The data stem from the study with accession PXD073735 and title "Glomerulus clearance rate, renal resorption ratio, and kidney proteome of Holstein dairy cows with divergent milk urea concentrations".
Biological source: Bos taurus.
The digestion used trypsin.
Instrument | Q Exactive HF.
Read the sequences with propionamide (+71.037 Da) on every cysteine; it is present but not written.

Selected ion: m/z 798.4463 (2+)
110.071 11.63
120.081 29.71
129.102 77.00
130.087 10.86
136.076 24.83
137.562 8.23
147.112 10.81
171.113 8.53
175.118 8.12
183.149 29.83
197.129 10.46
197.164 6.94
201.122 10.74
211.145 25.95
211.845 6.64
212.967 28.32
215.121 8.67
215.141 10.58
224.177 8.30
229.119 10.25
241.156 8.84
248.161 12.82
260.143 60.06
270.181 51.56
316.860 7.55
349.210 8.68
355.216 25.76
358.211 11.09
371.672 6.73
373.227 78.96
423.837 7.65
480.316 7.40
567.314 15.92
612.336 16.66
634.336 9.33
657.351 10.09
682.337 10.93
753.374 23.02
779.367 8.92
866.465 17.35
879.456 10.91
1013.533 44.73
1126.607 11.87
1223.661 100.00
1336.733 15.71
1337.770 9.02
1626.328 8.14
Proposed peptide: MKLPIFIADAFTTK
Probability: 0.99
Mass error: -0.8 ppm
Backbone bonds with an ion: 11 of 13
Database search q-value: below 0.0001
Protein match: Phenazine biosynthesis-like domain-containing protein (PBLD, Q2HJF4)
Protein positions: 1-14
Organism: Bos taurus
Neutral mass: 1594.878 Da
Residues whose order the peaks leave open: M1-K2, A10-F11
What each peak is:
- 1223.66: y11
- 373.23: b3
- 129.10: y1-H2O
- 260.14: b2
- 1013.53: y9
- 183.15: internal-LP-CO
- 120.08: Imm-F
- 211.15: internal-LP
- 355.22: b3-H2O
- 753.37: y7
- 866.47: y8
- 612.34: y11^2
- 567.31: y5
- 1336.73: y12
- 248.16: y2
- 1126.61: y10
- 358.21: internal-PIF
- 682.34: y6
- 130.09: y1-NH3
- 147.11: y1
- 349.21: y3